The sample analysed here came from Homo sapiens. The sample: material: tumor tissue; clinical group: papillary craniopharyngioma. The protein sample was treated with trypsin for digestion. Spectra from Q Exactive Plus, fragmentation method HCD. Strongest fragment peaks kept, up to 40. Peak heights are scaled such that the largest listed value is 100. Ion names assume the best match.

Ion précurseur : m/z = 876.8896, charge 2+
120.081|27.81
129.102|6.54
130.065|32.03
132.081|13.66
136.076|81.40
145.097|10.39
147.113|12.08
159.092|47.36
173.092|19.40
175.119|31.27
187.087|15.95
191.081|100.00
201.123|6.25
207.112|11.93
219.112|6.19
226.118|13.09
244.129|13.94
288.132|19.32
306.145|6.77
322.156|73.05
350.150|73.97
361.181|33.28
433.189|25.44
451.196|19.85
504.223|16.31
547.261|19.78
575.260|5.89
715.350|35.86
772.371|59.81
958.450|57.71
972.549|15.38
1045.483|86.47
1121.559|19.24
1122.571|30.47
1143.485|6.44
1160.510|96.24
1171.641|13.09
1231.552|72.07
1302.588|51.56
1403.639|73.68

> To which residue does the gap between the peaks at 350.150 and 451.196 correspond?
Peak-to-peak difference 101.046; matches threonine (T), residue mass 101.048.

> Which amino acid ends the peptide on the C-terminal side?
The residue is arginine (R).

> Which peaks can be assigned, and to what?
{"175.119": "y1", "361.181": "y3", "547.261": "y4", "715.350": "y6", "772.371": "y7", "958.450": "y8", "1045.483": "y9", "1160.510": "y10", "1231.552": "y11", "1302.588": "y12", "1403.639": "y13", "350.150": "b2", "451.196": "b3", "1143.485": "y10-NH3", "433.189": "b3-H2O", "504.223": "b4-H2O", "575.260": "b5-H2O", "322.156": "a2", "145.097": "internal-TA-CO", "173.092": "internal-TA", "226.118": "internal-GPA", "244.129": "internal-TAA", "288.132": "internal-WT", "136.076": "Y immonium", "159.092": "W immonium"}

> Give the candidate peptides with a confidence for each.
YWTAAN[+0.9840]SWGPAWGER
Confidence in the match: secure, 99%
Could also be: n/a

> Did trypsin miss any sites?
There are none.